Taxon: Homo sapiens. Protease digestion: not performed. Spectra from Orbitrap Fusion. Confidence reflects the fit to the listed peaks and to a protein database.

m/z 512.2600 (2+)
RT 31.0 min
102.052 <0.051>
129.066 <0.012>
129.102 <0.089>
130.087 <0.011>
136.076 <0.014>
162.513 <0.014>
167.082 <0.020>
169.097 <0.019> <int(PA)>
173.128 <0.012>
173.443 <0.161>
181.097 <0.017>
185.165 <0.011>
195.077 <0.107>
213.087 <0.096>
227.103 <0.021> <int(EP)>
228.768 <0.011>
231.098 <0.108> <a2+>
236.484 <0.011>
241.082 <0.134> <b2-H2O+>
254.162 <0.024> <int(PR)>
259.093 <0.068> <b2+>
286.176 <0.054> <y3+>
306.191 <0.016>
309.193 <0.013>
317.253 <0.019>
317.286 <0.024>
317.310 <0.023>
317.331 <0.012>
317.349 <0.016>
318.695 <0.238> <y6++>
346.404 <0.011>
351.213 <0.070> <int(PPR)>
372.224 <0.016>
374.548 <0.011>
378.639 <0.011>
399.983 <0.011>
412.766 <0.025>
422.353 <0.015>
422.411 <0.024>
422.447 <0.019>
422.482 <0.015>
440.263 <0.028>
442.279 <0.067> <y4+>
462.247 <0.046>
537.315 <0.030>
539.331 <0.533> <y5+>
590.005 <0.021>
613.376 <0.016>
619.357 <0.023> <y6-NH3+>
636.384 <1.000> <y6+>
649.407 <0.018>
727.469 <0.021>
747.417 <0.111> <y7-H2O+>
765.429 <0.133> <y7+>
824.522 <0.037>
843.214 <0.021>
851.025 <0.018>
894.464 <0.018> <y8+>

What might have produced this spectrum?
#1 EEEPPRPAV - 0.99